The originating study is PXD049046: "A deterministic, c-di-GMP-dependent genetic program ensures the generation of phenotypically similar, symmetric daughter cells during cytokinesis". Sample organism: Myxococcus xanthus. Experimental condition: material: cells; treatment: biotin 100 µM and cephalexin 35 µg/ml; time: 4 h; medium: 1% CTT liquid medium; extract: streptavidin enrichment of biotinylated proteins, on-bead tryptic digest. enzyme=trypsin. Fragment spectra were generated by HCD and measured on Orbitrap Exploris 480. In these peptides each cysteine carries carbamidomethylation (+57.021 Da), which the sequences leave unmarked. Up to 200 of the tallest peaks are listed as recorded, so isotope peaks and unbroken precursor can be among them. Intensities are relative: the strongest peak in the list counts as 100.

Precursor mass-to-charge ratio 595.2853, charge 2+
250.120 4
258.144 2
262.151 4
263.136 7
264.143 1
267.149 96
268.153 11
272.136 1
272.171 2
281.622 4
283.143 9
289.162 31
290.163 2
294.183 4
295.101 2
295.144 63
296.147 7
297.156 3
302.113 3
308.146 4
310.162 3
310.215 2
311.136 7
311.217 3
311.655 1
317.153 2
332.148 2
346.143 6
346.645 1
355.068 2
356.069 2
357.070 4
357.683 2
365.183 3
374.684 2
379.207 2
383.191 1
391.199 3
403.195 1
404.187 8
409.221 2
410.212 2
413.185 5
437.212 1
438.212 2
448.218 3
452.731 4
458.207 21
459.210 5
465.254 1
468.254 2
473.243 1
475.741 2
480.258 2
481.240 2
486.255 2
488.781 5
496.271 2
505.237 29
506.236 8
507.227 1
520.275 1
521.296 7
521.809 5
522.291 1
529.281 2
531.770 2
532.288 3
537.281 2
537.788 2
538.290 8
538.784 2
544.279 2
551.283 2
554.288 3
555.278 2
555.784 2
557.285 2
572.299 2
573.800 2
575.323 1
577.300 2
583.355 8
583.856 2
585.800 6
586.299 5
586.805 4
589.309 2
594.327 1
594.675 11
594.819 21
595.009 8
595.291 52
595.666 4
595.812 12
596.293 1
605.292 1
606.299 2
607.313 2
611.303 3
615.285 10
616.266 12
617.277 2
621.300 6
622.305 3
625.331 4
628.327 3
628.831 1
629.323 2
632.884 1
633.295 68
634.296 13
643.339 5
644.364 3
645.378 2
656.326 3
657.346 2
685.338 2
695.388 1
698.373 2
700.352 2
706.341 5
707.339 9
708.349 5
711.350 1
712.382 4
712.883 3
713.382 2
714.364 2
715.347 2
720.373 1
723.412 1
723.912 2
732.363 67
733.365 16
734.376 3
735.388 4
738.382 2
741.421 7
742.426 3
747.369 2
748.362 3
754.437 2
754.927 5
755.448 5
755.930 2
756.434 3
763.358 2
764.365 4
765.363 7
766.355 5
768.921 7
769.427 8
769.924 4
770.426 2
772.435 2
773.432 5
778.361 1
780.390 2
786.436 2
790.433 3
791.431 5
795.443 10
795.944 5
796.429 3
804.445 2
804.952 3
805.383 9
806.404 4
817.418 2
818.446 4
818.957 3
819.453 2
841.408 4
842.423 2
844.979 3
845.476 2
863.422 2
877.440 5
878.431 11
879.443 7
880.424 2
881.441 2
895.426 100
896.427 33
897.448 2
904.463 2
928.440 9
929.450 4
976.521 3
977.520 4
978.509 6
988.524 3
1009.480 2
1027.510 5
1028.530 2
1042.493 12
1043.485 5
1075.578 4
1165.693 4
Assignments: [(289.162, "y(3)"), (404.187, "y(4)"), (505.237, "y(5)"), (633.295, "y(6)"), (317.153, "y(6)²⁺"), (732.363, "y(7)"), (895.426, "y(8)"), (448.218, "y(8)²⁺"), (1042.493, "y(9)"), (295.144, "b(2)"), (458.207, "b(3)"), (685.338, "b(5)"), (272.136, "y(3)-NH3"), (615.285, "y(6)-H2O"), (616.266, "y(6)-NH3"), (308.146, "y(6)-H2O²⁺"), (357.683, "y(7)-H2O²⁺"), (267.149, "a(2)"), (263.136, "int. YV"), (283.143, "int. FY-CO"), (311.136, "int. FY"), (391.199, "int. YVQ"), (268.153, "a(2) isotope"), (290.163, "y(3) isotope"), (296.147, "b(2) isotope"), (459.210, "b(3) isotope"), (506.236, "y(5) isotope"), (634.296, "y(6) isotope"), (733.365, "y(7) isotope"), (896.427, "y(8) isotope")]
Best candidate: FFYVQTDGGR - high
Formula: C55H76N14O16
Calculated monoisotopic mass: 1188.5564 Da
Precursor error: -0.3 ppm
Matched intensity: 51%
Organism: Myxococcus xanthus
Measured neutral mass: 1188.556 Da